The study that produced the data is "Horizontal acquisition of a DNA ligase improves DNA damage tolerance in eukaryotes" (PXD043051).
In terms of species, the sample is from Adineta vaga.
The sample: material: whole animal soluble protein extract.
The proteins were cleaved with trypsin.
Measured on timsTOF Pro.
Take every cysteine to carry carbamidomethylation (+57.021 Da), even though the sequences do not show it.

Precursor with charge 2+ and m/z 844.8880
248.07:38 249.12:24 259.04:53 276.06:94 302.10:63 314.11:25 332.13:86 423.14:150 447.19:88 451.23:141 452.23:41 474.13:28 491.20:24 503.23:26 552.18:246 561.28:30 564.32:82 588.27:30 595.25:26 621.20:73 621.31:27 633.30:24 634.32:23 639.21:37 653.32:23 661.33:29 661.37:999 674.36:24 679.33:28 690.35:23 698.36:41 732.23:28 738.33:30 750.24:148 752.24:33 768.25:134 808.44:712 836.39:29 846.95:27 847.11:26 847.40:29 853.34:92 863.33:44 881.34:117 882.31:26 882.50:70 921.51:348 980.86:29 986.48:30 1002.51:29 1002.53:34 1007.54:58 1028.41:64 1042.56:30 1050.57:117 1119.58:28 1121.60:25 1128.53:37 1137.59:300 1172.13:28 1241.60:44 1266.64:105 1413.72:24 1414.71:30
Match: DCFESELFPLFER - 99%
Modifications: only the fixed ones | Share of listed intensity explained: 76% | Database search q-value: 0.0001 | Observed mass: 1687.761 Da | Order taken from the database: D1-C2, F11-R13
Identified fragments:
- 248.07: a2
- 276.06: b2
- 423.14: b3
- 451.23: y3
- 552.18: b4
- 564.32: y4
- 621.20: b5-H2O
- 639.21: b5
- 661.37: y5
- 698.36: y11-H2O(2+)
- 750.24: b6-H2O
- 768.25: b6
- 808.44: y6
- 836.39: parent-NH3(2+)
- 853.34: a7
- 863.33: b7-H2O
- 881.34: b7
- 921.51: y7
- 1028.41: b8
- 1050.57: y8
- 1119.58: y9-H2O
- 1137.59: y9
- 1266.64: y10
- 1413.72: y11
- 1414.71: y11 iso1